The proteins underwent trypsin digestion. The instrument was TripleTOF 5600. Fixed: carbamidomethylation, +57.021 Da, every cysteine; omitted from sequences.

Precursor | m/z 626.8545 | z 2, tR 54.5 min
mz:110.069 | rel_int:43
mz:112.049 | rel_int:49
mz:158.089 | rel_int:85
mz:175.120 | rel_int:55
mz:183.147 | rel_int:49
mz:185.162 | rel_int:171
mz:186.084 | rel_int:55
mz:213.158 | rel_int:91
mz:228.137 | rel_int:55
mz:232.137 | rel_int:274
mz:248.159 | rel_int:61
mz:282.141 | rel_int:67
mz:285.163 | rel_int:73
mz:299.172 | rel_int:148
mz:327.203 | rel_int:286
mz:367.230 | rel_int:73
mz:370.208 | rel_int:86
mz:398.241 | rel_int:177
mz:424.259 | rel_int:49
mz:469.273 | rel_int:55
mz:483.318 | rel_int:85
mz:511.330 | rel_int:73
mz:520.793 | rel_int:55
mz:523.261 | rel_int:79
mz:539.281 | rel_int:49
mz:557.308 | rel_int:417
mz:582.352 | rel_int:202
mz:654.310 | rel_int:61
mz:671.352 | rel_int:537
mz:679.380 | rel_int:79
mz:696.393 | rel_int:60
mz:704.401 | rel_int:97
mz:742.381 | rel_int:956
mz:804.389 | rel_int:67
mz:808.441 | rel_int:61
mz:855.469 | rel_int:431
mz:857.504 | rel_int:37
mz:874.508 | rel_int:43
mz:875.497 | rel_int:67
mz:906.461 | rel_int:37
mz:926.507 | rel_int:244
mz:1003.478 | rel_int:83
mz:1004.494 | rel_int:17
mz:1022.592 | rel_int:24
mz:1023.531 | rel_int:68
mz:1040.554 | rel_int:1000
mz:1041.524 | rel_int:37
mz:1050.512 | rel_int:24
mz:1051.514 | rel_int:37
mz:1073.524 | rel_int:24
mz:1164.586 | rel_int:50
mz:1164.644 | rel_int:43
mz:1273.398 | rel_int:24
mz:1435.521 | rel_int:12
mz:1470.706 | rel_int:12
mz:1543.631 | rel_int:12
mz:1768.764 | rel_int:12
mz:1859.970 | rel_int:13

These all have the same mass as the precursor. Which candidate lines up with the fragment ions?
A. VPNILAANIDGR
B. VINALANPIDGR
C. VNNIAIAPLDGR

Answer: B

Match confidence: 0.99
Fragment ions: 175.12: y1, 185.16: a2, 213.16: b2, 228.14: internal IN, 232.14: y2, 299.17: internal INA, 327.20: b3, 370.21: internal NALA, 398.24: b4, 511.33: b5, 557.31: y5, 582.35: b6, 654.31: y6-17, 671.35: y6, 679.38: b7-17, 696.39: b7, 742.38: y7, 855.47: y8, 926.51: y9, 1023.53: y10-17, 1040.55: y10